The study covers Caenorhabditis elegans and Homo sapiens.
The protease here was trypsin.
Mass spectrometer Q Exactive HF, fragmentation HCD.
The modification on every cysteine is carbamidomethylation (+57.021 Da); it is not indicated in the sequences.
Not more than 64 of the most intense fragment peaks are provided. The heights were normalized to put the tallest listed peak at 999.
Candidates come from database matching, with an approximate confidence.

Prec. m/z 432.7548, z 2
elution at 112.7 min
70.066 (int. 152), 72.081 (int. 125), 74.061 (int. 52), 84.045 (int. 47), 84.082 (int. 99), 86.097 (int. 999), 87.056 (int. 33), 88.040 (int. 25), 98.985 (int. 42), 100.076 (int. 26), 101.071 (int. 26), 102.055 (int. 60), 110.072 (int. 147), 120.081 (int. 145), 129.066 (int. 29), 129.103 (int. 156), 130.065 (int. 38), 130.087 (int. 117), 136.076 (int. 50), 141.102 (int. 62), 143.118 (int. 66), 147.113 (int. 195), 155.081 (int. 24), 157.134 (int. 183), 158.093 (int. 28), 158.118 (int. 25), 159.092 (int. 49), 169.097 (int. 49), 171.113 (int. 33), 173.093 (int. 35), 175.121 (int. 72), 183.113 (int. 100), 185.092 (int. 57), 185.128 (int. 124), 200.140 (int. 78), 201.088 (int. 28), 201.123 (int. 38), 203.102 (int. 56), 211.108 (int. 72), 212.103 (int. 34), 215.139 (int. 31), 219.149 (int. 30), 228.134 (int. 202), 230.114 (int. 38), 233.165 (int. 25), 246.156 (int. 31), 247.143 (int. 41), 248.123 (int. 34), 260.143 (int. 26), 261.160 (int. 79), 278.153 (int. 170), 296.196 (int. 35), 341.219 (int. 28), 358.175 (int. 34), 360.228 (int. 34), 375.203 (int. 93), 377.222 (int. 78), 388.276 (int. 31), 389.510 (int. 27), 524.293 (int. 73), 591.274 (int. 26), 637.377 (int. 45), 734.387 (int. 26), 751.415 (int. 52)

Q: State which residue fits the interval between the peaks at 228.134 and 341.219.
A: Subtraction gives 113.085, which matches the residue mass of leucine or isoleucine (L/I) (113.084).

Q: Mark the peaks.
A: y1 +K = 147.113, y2 +M = 278.153, y3 +V = 377.222, y4 +F = 524.293, y5 +I = 637.377, y6 +N = 751.415, b2 +LN = 228.134, b3 +I = 341.219, y1-H2O = 129.103, y1-NH3 = 130.087, y2-H2O = 260.143, y6-NH3 = 734.387, b2-NH3 = 211.108, a2 = 200.140, FV-CO internal = 219.149, IF-CO internal = 233.165, FV internal = 247.143, IF internal = 261.160, IFV internal = 360.228, NIF internal = 375.203, V immonium = 72.081, K-NH3 immonium = 84.082, L/I immonium = 86.097, N immonium = 87.056, F immonium = 120.081

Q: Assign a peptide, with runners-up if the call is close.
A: LNIFVMK (99%)